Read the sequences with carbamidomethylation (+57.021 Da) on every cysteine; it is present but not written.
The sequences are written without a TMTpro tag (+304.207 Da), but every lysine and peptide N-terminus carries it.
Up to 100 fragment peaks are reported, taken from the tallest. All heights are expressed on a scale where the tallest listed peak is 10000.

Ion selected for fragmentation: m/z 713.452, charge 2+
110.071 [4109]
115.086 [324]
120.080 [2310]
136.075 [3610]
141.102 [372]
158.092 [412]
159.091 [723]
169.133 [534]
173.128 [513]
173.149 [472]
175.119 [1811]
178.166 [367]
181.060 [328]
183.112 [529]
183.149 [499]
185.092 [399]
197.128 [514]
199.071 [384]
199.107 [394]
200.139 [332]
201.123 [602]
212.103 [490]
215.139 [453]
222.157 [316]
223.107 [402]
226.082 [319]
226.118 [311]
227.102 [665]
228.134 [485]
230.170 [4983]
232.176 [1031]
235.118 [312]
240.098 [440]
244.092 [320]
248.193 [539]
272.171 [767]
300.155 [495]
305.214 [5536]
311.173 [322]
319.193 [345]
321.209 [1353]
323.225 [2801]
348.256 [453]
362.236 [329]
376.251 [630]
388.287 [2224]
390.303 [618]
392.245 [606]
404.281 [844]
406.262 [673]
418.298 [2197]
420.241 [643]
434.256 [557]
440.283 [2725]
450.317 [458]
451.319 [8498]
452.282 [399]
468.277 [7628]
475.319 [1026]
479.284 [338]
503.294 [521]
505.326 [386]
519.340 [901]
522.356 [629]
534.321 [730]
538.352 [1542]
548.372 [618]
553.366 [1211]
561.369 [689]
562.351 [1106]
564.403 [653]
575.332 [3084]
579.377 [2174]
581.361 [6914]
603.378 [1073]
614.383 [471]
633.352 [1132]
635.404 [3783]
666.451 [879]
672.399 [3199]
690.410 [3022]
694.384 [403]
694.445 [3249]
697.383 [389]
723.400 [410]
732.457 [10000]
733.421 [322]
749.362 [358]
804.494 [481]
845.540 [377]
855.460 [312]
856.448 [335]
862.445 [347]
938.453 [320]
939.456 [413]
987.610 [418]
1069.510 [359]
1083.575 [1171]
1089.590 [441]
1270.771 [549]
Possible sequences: {"YLLPPSK": "strong"}
Calculated mass: 1424.8888 Da
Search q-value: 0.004
Residues the ladder does not order: none
Annotated peaks:
* 732.457 = y_4+
* 451.319 = y_1+
* 468.277 = b_1+
* 581.361 = b_2+
* 305.214 = cleaved tag
* 635.404 = y_3+
* 136.075 = immonium Y
* 694.445 = b_3+
* 440.283 = a_1+
* 538.352 = y_2+
* 553.366 = a_2+
* 666.451 = a_3+
* 845.540 = y_5+

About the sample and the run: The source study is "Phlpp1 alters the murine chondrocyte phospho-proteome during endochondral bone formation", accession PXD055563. The biological material was derived from Mus musculus. Recorded for this sample: material: chondrocytes; extract: total protein (unenriched); fraction: 09. Proteins were proteolysed with trypsin. Instrument = Orbitrap Fusion Lumos.